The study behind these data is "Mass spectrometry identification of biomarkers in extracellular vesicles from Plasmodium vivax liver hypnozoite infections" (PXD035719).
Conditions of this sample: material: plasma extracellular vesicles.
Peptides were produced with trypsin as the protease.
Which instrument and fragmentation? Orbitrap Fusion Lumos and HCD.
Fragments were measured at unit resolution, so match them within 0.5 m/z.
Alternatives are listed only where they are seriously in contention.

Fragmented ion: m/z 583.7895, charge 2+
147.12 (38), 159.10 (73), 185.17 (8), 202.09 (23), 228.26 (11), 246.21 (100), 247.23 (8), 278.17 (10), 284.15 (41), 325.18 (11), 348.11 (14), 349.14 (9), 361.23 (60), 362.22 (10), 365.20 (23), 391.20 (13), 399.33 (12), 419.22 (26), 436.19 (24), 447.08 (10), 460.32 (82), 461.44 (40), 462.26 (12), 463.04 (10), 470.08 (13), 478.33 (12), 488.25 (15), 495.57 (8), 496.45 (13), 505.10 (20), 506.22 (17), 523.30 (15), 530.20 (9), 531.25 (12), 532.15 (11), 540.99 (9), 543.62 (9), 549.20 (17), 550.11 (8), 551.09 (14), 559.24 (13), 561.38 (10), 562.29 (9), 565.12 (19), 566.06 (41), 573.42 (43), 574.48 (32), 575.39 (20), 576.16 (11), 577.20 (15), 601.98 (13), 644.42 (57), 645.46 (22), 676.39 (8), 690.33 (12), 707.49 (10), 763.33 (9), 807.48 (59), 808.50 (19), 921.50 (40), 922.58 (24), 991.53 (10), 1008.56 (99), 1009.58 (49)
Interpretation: SASNM[Dioxidation]AIVDVK
How sure: strong
Other candidates: none found
Modified residues: dioxidation on M5 | Formula: C47H83N13O19S | Calculated mass: 1165.5649 Da | Precursor error: -0.4 ppm | Share of listed intensity explained: 55% | Precursor neutral mass: 1165.564 Da | Order not shown by the fragments: S1-A2
Explained peaks:
147.12 38 y1
159.10 73 b2
185.17 8 none
202.09 23 none
228.26 11 y2-H2O or b3-H2O
246.21 100 y2
247.23 8 none
278.17 10 none
284.15 41 none
325.18 11 none
348.11 14 none
349.14 9 none
361.23 60 y3
362.22 10 y3 M+1
365.20 23 none
391.20 13 none
399.33 12 none
419.22 26 none
436.19 24 none
447.08 10 none
460.32 82 y4
461.44 40 none
462.26 12 none
463.04 10 none
470.08 13 none
478.33 12 none
488.25 15 none
495.57 8 none
496.45 13 none
505.10 20 none
506.22 17 none
523.30 15 b5
530.20 9 none
531.25 12 none
532.15 11 none
540.99 9 none
543.62 9 none
549.20 17 none
550.11 8 none
551.09 14 none
559.24 13 none
561.38 10 none
562.29 9 none
565.12 19 none
566.06 41 none
573.42 43 y5
574.48 32 none
575.39 20 none
576.16 11 none
577.20 15 b6-NH3
601.98 13 none
644.42 57 y6
645.46 22 y6 M+1
676.39 8 none
690.33 12 b7-NH3
707.49 10 none
763.33 9 none
807.48 59 y7
808.50 19 y7 M+1
921.50 40 y8
922.58 24 y8 M+1
991.53 10 y9-NH3
1008.56 99 y9
1009.58 49 y9 M+1